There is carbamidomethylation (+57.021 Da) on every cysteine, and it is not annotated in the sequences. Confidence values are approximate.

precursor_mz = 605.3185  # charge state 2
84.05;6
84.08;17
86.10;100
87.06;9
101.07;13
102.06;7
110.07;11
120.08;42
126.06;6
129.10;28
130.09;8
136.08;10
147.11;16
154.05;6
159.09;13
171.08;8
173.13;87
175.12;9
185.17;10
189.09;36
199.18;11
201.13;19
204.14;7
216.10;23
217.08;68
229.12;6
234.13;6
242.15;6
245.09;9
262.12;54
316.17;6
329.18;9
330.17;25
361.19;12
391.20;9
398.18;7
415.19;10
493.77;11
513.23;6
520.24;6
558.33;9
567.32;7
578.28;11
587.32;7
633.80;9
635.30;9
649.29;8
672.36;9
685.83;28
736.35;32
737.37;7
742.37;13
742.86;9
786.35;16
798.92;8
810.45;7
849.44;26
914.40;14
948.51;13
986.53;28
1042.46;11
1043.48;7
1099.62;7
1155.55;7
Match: FNVLTTNTDGK 0.99
Modified residues: none
Elemental formula: C52H84N14O19
Calculated monoisotopic mass: 1208.6037 Da
Share of listed intensity explained: 36%
Cleavages seen: 6 of 10
Specificity: one end was not made by the enzyme
Residues whose order the peaks leave open: F1-N2, T6-D9
Ions assigned:
m/z 84.08: K-NH3 immonium
m/z 86.10: L/I immonium
m/z 87.06: N immonium
m/z 120.08: F immonium
m/z 129.10: y1-H2O
m/z 130.09: y1-NH3
m/z 147.11: y1
m/z 204.14: y2
m/z 245.09: b2-NH3
m/z 262.12: b2
m/z 361.19: b3
m/z 635.30: y6
m/z 736.35: y7
m/z 849.44: y8
m/z 948.51: y9

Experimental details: Species: Homo sapiens. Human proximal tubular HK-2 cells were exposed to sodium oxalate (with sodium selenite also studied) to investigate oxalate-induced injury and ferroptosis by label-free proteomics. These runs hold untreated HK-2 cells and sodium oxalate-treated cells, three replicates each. The sample: strain: HK-2; material: cells. Protease: trypsin. Fragmentation: HCD; instrument: Q Exactive.